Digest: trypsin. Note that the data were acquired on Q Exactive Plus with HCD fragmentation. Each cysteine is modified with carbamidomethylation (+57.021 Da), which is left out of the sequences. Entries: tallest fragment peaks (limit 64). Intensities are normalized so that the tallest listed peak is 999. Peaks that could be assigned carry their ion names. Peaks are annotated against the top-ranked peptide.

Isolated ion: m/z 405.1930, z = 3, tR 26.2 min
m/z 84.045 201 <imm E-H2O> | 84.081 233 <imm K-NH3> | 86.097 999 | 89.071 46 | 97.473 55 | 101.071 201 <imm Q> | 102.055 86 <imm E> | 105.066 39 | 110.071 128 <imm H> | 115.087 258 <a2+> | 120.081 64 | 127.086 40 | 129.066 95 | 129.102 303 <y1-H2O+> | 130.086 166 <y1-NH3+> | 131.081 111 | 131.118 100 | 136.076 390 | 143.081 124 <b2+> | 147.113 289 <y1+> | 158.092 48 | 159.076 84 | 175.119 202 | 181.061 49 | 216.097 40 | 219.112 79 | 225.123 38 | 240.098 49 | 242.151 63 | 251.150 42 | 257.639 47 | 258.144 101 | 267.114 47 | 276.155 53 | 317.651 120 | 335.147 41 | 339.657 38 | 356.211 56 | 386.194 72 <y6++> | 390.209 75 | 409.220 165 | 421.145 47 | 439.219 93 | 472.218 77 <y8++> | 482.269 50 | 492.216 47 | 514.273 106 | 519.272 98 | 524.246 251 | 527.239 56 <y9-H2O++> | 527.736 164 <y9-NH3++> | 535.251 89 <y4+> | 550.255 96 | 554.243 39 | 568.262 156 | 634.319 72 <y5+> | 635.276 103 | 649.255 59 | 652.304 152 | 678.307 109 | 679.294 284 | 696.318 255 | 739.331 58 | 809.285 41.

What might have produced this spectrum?
AAQGDHVECVK
Estimated confidence: 0.99

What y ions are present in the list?
y1, y4, y5, y6 and y8.

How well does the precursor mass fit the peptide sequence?
The deviation from the calculated m/z of 405.1925 is +1.2 ppm.

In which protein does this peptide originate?
Ankyrin-2 (Ank2, Q8C8R3), residues 339 to 349.